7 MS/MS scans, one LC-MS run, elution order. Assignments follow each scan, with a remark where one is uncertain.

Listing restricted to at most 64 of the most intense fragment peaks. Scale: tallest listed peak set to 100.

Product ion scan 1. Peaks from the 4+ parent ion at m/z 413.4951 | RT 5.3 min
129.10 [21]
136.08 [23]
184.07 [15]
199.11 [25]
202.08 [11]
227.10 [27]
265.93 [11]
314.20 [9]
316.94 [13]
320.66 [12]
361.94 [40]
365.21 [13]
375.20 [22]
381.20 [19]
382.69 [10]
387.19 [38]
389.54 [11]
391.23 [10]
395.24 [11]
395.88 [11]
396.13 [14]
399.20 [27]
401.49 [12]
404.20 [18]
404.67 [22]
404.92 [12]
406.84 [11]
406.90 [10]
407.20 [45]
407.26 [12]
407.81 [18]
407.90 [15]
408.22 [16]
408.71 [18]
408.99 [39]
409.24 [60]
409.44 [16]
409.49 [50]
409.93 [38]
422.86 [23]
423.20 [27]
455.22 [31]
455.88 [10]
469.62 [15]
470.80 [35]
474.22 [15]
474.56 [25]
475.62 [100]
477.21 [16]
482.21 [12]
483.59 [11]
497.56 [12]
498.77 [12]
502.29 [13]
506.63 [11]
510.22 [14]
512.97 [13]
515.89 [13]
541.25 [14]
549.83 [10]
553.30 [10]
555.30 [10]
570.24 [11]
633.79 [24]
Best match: PEPTKSAPAPKKGSKK 50%; or something else 50%
Neutral mass: 1649.951 Da
Peaks accounted for:
470.80 → y9++
314.20 → y9+++
549.83 → y11++
475.62 → y14+++
227.10 → b2
553.30 → b5
502.29 → b15+++
129.10 → y1-H2O
199.11 → a2
408.99 → p-H2O++++
409.24 → p-H2O++++ isotope
409.49 → p-H2O++++ 2nd isotope

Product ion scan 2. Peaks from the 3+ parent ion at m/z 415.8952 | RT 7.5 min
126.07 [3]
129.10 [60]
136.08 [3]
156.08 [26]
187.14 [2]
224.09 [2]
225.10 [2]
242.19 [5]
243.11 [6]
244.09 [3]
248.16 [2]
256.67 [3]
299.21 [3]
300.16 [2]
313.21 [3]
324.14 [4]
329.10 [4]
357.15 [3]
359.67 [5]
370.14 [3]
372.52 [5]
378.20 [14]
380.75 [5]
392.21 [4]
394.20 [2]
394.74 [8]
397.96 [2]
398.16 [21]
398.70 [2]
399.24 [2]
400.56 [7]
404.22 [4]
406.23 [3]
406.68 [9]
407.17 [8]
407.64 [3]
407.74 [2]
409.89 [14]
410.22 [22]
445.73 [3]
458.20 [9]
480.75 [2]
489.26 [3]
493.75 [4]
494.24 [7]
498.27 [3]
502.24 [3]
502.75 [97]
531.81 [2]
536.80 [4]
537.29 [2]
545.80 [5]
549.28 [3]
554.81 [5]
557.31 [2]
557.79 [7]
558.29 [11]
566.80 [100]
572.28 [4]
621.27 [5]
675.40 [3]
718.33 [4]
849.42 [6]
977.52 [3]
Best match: IKNRLYTNSH 99%
Protein: Eukaryotic translation elongation factor 1 epsilon-1 (EEF1E1, O43324)
Protein's organism: Homo sapiens
Neutral mass: 1244.664 Da
Peaks accounted for:
156.08 → y1
243.11 → y2
357.15 → y3
458.20 → y4
621.27 → y5
445.73 → y7++
502.75 → y8++
566.80 → y9++
378.20 → y9+++
242.19 → b2
256.67 → b4++
313.21 → b5++
394.74 → b6++
545.80 → b9++
225.10 → y2-H2O
493.75 → y8-H2O++
494.24 → y8-NH3++
557.79 → y9-H2O++
558.29 → y9-NH3++
536.80 → b9-H2O++
537.29 → b9-NH3++
409.89 → p-H2O+++
410.22 → p-NH3+++
136.08 → imm. Y

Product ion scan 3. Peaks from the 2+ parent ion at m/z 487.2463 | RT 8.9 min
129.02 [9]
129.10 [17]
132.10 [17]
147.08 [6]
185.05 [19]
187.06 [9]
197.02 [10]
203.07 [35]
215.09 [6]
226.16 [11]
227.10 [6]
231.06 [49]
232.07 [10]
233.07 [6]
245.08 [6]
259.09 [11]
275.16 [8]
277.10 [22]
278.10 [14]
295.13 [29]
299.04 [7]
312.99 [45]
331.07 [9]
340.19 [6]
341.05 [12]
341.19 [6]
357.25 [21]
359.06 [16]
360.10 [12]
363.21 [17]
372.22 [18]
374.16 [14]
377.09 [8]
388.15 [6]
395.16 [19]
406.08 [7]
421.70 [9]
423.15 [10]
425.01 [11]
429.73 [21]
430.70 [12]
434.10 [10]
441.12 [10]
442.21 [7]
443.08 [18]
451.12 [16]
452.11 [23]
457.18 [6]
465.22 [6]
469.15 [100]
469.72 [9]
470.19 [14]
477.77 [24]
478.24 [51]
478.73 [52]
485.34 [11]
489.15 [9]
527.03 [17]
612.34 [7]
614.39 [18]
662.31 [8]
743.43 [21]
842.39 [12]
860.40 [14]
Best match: DDEEKPKI 99%
Neutral mass: 972.478 Da
Peaks accounted for:
132.10 → y1
357.25 → y3
485.34 → y4
614.39 → y5
743.43 → y6
372.22 → y6++
429.73 → y7++
231.06 → b2
360.10 → b3
489.15 → b4
842.39 → b7
421.70 → b7++
363.21 → y6-H2O++
203.07 → a2
478.24 → p-H2O++
478.73 → p-NH3++

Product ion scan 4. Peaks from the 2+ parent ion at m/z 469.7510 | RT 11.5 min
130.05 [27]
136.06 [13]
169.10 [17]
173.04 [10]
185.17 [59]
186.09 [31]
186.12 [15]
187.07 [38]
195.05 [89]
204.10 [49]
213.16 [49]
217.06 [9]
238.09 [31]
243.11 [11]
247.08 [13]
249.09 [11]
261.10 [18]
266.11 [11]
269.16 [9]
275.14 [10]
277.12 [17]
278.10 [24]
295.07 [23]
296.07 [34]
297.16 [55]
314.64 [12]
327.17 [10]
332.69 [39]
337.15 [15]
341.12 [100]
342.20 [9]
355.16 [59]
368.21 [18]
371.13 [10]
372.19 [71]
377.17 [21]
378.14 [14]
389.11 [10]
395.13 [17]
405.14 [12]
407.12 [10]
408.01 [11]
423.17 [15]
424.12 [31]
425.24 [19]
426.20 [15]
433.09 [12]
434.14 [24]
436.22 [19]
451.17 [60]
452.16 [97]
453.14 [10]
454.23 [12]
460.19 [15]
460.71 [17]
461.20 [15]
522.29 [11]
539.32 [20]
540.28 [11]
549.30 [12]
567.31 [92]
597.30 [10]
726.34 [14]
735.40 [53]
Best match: VLEGPAPAQG 99%
Protein: Apolipoprotein C-I (APOC1, P02654)
Protein's organism: Homo sapiens
Neutral mass: 937.487 Da
Peaks accounted for:
204.10 → y2
275.14 → y3
372.19 → y4
540.28 → y6
597.30 → y7
726.34 → y8
213.16 → b2
342.20 → b3
567.31 → b6
735.40 → b8
186.09 → y2-H2O
187.07 → y2-NH3
355.16 → y4-NH3
426.20 → y5-NH3
549.30 → b6-H2O
185.17 → a2
539.32 → a6
297.16 → internal-PAQ

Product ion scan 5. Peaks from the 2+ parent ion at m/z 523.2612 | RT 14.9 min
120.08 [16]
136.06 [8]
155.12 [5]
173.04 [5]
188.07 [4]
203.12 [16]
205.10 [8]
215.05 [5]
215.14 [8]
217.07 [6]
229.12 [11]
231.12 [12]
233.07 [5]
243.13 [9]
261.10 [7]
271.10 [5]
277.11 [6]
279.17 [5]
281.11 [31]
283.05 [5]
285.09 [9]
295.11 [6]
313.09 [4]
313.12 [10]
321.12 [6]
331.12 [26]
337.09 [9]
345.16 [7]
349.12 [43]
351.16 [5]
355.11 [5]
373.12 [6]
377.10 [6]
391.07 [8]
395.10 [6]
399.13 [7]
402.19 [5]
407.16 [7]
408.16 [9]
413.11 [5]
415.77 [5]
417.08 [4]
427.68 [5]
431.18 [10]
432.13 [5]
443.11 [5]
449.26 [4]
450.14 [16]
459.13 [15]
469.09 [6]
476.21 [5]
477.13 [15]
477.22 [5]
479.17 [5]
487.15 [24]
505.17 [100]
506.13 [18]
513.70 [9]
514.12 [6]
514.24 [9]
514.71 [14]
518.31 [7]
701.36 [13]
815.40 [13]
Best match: VMNPKPSSW 90%
Protein: WW domain-containing transcription regulator protein 1 (WWTR1, Q9GZV5)
Protein's organism: Homo sapiens
Neutral mass: 1044.508 Da
Peaks accounted for:
205.10 → y1
476.21 → y4
701.36 → y6
815.40 → y7
231.12 → b2
345.16 → b3
203.12 → a2

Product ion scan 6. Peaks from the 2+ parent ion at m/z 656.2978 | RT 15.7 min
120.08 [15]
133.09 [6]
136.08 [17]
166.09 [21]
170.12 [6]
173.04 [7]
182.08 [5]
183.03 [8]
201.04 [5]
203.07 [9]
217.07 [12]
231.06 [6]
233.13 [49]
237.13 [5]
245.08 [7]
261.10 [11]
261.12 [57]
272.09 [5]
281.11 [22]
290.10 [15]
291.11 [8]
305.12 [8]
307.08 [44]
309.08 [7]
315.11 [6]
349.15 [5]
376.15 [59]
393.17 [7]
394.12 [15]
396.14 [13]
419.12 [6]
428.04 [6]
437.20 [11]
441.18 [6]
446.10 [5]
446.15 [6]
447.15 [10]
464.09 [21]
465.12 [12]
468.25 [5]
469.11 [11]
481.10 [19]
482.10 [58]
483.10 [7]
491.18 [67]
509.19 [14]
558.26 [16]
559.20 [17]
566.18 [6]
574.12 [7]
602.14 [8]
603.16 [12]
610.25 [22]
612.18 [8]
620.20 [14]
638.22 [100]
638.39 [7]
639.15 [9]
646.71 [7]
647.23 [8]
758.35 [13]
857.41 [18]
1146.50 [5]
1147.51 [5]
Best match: YTEHQVVSSDF 90%
Protein: Glyceraldehyde-3-phosphate dehydrogenase (GAPDH, P04406)
Protein's organism: Homo sapiens
Neutral mass: 1310.581 Da
Peaks accounted for:
166.09 → y1
281.11 → y2
758.35 → b6
857.41 → b7
1146.50 → b10
376.15 → b3-H2O
120.08 → imm. F
136.08 → imm. Y
1147.51 → b10 isotope

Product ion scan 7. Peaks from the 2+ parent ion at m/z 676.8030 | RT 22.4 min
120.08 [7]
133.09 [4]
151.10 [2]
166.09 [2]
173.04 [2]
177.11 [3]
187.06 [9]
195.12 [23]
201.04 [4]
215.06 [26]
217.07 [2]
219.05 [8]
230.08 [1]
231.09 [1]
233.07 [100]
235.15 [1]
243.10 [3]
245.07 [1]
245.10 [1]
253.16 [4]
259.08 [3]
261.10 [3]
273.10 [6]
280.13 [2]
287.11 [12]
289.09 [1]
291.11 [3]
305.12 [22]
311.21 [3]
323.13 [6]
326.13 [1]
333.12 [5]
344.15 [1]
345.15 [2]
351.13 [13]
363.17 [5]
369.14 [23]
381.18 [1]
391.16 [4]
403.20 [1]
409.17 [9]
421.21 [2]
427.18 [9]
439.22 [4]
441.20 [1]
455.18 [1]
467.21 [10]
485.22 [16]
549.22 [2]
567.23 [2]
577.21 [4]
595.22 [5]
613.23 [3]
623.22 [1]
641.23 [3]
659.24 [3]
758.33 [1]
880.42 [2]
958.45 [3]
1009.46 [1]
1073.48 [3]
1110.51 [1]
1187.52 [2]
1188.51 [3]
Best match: [Acetyl]-AETEERSLDNF 90%
Protein: Protein CDV3 homolog (CDV3, Q9UKY7)
Protein's organism: Homo sapiens
Neutral mass: 1351.591 Da
Peaks accounted for:
166.09 → y1
280.13 → y2
880.42 → y7
1009.46 → y8
1110.51 → y9
243.10 → b2
344.15 → b3
758.33 → b6
958.45 → b8
1073.48 → b9
1187.52 → b10
326.13 → b3-H2O
455.18 → b4-H2O
120.08 → imm. F

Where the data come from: Species: Homo sapiens. The sample: strain: A375; material: melanoma cells; genotype: wild type; extract: MHC class I immunopeptides (mild acid elution); method: Orbitrap Astral, data dependent acquisition. Protease digestion: not performed. Fragmented using HCD.